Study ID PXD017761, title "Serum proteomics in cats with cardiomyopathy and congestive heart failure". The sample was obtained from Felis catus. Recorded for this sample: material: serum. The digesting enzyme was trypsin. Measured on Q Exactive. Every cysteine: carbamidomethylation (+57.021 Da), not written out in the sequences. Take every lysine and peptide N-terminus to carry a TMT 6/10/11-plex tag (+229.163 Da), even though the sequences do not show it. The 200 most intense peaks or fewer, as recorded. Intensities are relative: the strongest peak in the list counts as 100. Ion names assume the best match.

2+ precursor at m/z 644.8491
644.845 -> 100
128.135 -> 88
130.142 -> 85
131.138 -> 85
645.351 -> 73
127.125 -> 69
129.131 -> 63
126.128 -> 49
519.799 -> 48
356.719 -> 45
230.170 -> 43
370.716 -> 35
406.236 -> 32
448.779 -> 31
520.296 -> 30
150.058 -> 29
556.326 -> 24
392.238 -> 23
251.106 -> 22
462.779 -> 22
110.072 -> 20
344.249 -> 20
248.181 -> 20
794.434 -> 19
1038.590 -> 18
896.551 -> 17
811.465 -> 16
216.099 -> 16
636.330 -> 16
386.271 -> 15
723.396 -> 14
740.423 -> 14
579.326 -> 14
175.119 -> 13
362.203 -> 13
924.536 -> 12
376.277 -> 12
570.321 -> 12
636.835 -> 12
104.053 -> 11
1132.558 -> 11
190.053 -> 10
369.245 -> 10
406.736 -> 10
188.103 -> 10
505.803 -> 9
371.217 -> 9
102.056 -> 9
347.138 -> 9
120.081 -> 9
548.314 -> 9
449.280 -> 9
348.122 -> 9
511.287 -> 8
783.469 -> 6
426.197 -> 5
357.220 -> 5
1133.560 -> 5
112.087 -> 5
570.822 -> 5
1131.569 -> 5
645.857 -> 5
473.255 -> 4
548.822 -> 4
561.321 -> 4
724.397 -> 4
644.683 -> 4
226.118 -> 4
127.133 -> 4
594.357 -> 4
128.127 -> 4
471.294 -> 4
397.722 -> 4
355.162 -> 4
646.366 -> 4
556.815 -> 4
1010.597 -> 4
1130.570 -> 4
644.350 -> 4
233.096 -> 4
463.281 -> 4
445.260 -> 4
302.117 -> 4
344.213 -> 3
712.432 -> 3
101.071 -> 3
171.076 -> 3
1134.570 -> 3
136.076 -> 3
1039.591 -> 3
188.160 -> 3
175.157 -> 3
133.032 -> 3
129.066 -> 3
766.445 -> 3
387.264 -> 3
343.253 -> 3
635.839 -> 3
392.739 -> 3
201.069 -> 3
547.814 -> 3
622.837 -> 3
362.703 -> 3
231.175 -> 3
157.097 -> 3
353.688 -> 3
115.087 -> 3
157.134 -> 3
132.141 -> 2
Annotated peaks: 150.058 [y1 +M], 251.106 [y2 +T], 386.271 [b1 +R], 740.423 [b4 +PQE], 370.716 [b4²⁺], 811.465 [b5 +A], 406.236 [b5²⁺], 462.779 [b6²⁺ +L], 1038.590 [b7 +N], 519.799 [b7²⁺], 570.321 [b8²⁺ +T], 233.096 [y2-H2O], 347.138 [y3-H2O], 348.122 [y3-NH3], 594.357 [b3-NH3], 723.396 [b4-NH3], 362.203 [b4-NH3²⁺], 794.434 [b5-NH3], 397.722 [b5-NH3²⁺], 511.287 [b7-NH3²⁺], 561.321 [b8-H2O²⁺], 712.432 [a4], 783.469 [a5], 1010.597 [a7], 635.839 [parent-H2O²⁺], 636.330 [parent-NH3²⁺], 644.845 [parent²⁺], 188.103 [int(NT-CO)], 216.099 [int(NT)], 226.118 [int(PQ)], 355.162 [int(PQE)], 426.197 [int(PQEA)], 101.071 [Q immonium], 102.056 [E immonium], 104.053 [M immonium], 112.087 [R-NH3 immonium], 230.170 [intact tag], 126.128 [tag reporter], 127.125 [tag reporter], 127.133 [tag reporter], 128.127 [tag reporter], 128.135 [tag reporter], 129.131 [tag reporter], 130.142 [tag reporter], 131.138 [tag reporter], 132.141 [tag reporter iso1], 231.175 [intact tag iso1], 362.703 [b4-NH3²⁺ iso1], 371.217 [b4²⁺ iso1], 406.736 [b5²⁺ iso1], 463.281 [b6²⁺ iso1], 520.296 [b7²⁺ iso1], 570.822 [b8²⁺ iso1], 636.835 [parent-NH3²⁺ iso1], 645.351 [parent²⁺ iso1], 645.857 [parent²⁺ iso2], 724.397 [b4-NH3 iso1], 1039.591 [b7 iso1]
Potential peptides:
* RPQEALNTM - secure
Calculated mass: 1287.6808 Da; Source protein: Complement C3 (C3, A0ABI8ASN1); Taxon: Felis catus; Peptide ends: one end was not made by the enzyme; Order taken from the database: P2-E4